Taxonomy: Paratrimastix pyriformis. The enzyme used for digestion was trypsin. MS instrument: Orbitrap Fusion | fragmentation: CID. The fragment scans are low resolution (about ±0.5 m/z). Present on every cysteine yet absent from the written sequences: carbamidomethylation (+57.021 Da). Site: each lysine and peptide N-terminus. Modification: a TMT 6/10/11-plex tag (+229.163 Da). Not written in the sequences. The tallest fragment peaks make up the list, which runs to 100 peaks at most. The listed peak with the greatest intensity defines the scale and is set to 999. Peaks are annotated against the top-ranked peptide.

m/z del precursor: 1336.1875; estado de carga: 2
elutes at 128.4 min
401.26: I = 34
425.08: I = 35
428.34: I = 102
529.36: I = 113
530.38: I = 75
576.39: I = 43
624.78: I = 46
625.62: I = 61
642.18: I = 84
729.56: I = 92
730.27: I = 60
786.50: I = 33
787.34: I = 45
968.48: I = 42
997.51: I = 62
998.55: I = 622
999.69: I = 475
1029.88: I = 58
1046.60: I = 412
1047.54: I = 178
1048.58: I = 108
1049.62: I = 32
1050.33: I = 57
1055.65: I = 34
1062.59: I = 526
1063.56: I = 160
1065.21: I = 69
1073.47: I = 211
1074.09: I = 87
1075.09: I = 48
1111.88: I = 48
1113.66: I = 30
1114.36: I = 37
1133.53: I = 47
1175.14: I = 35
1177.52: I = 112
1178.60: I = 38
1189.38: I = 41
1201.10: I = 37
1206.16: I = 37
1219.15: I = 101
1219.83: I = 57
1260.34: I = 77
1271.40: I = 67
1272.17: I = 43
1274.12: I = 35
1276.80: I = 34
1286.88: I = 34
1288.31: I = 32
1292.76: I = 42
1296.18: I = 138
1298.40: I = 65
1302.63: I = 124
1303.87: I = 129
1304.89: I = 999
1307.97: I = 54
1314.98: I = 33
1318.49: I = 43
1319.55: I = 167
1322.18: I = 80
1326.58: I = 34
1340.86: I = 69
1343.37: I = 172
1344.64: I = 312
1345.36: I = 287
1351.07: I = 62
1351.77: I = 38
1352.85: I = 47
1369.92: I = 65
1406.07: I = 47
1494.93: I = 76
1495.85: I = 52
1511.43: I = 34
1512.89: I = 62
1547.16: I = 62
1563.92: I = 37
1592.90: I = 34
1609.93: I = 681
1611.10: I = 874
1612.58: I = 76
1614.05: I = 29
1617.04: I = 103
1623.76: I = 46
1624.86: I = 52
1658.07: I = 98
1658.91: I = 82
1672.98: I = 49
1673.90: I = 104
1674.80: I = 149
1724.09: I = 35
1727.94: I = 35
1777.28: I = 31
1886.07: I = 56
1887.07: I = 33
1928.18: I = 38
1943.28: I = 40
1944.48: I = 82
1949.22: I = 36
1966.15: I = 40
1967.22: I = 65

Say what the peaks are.
576.39 is y3, 1062.59 is y8, 1177.52 is y9, 1340.86 is y10, 1617.04 is y12, 1673.90 is y13, 1886.07 is y15, 428.34 is b2, 529.36 is b3, 642.18 is b4, 729.56 is b5, 786.50 is b6, 998.55 is b8, 1055.65 is b9, 1494.93 is b12, 1609.93 is b13, 1303.87 is a11, 999.69 is b8+i, 1063.56 is y8+i, 1178.60 is y9+i, 1495.85 is b12+i, 1887.07 is y15+i

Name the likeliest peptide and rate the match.
VVTISGPDGYIYDPAGM[Oxidation]NAEK, probability 0.99

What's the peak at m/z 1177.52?
Peak at m/z 1177.52, assigned y9: the last 9 residues (DPAGMNAEK), charge 1+.

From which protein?
Glutamate dehydrogenase (PAPYR_6291, A0ABQ8UHX7), residues 256 to 276.